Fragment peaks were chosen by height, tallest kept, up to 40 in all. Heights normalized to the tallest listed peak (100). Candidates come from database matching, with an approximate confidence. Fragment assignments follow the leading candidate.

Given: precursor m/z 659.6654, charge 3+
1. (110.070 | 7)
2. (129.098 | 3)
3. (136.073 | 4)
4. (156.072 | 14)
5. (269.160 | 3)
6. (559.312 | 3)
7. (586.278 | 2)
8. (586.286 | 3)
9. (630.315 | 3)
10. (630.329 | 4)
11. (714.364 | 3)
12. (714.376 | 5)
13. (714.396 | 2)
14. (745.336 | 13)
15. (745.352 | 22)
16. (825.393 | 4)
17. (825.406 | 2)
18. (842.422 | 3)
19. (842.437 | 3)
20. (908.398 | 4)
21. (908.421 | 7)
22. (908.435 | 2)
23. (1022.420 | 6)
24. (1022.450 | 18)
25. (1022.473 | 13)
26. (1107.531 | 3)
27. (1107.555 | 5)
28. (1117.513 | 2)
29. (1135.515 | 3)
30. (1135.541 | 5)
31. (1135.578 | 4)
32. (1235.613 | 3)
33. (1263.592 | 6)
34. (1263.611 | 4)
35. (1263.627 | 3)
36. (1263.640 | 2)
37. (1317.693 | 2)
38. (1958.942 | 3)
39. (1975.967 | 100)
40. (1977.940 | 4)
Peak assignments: 269.16 = y2 | 586.29 = y5 | 714.38 = y6 | 842.44 = y7 | 630.32 = b6 | 745.35 = b7 | 908.42 = b8 | 1022.45 = b9 | 1135.54 = b10 | 1263.59 = b11 | 825.41 = y7-NH3 | 1117.51 = b10-H2O | 110.07 = immonium H | 136.07 = immonium Y
Interpretation: DGRTLSDYNIQKESTLH [almost certain, 99%]
PTMs: none
Theoretical neutral mass: 1975.9599 Da
Cleavages seen: 8 of 16
Neutral mass: 1975.974 Da

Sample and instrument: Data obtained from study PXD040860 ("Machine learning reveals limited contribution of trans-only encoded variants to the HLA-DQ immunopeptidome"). Derived from Homo sapiens. Recorded for this sample: run type: fraction series; strain: IHW09084; material: HLA-homozygous B lymphoblastoid cells; medium: RPMI with 15% fetal bovine serum and sodium pyruvate; extract: HLA-DQ-bound peptides (SPVL3 antibody affinity eluate); fraction: RP-HPLC fraction 18. No protease was added before measurement. Data were collected on TripleTOF 5600.